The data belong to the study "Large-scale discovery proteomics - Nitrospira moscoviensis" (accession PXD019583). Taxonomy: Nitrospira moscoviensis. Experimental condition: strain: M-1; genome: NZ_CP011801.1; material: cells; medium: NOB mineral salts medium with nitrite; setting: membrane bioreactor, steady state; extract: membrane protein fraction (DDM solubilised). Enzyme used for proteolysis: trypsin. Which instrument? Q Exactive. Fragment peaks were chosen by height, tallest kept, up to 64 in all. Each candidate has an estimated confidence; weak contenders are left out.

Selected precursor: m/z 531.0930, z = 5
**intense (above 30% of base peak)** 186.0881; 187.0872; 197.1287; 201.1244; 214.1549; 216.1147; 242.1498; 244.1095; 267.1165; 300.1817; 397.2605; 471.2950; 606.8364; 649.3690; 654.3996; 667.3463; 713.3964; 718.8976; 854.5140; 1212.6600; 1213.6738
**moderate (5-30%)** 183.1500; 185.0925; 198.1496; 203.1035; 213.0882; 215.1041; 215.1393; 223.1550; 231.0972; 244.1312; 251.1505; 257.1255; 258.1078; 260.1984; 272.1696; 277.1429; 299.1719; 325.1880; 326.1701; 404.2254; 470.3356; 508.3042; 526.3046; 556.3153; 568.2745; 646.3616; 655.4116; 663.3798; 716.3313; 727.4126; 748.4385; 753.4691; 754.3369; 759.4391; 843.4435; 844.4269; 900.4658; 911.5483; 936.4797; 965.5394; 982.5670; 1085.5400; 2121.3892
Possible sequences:
#1 GWTNKEIANALQITEQTVKEHIK	99%
Formula: C117H191N33O37 | Calculated mass: 2650.4079 Da | Error: +7.8 ppm | Bond coverage: 15 of 22 | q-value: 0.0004 | Protein: HTH luxR-type domain-containing protein (NITMOv2_3419, A0A0K2GFT1) | Protein positions: 159-181 | Organism: Nitrospira moscoviensis | Observed mass: 2650.429 Da
What each peak is:
216.11	a2
244.11	b2
257.13	int ANA
260.20	y2
299.17	int IAN
397.26	y3
526.30	y4
556.32	y9++
606.84	y10++
654.40	y5
663.38	y11++
716.33	b6
718.90	y12-NH3++
727.41	y12++
753.47	y6
854.51	y7
900.47	b8
965.54	y8-NH3
982.57	y8
1085.54	b10
1212.66	y10
1213.67	y10 13C